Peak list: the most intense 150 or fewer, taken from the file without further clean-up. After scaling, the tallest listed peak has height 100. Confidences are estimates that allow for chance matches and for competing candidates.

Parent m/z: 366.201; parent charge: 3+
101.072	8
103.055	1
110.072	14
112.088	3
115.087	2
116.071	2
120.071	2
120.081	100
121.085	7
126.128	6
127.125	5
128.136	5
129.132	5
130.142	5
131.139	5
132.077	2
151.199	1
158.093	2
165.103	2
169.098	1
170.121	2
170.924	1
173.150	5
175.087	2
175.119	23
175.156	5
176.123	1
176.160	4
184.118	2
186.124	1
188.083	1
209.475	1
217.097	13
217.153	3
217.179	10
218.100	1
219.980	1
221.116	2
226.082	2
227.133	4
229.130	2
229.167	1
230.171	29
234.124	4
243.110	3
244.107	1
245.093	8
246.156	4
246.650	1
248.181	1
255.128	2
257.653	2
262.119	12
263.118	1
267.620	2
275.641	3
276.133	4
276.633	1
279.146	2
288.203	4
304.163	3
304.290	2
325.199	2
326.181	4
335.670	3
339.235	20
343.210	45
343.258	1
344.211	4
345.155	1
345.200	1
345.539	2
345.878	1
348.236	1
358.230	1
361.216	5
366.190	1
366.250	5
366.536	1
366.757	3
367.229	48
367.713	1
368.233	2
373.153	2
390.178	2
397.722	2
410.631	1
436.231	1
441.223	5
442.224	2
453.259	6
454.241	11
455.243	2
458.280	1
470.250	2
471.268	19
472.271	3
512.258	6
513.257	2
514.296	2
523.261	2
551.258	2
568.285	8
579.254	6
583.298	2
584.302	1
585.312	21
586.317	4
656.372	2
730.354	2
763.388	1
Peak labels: 175.119 y1; 304.163 y2; 441.223 y3; 221.116 y3^2; 512.258 y4; 583.298 y5; 730.354 y6; 184.118 b1^2; 514.296 b2; 257.653 b2^2; 656.372 b4; 158.093 y1-NH3; 339.235 a1; 110.072 H immonium; 112.088 R-NH3 immonium; 120.081 F immonium; 230.171 intact tag; 126.128 tag reporter; 127.125 tag reporter; 128.136 tag reporter; 129.132 tag reporter; 130.142 tag reporter; 131.139 tag reporter; 121.085 F immonium M+1; 176.123 y1 M+1; 442.224 y3 M+1; 513.257 y4 M+1; 584.302 y5 M+1
Interpretation: (tmt)-HFAAHER (confidence 0.99)
Calculated monoisotopic mass: 1095.5777 Da; Share of listed intensity explained: 42%; Cleavages seen: 6 of 6; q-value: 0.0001; Order taken from the database: none

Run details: The sample originates from Rattus norvegicus. Sample conditions: material: adenohypophysis; multiplexed conditions: negative control and GnRH (gonadorelin) treated. The peptides result from digestion with trypsin. The spectra come from Q Exactive HF, and fragmentation was by HCD.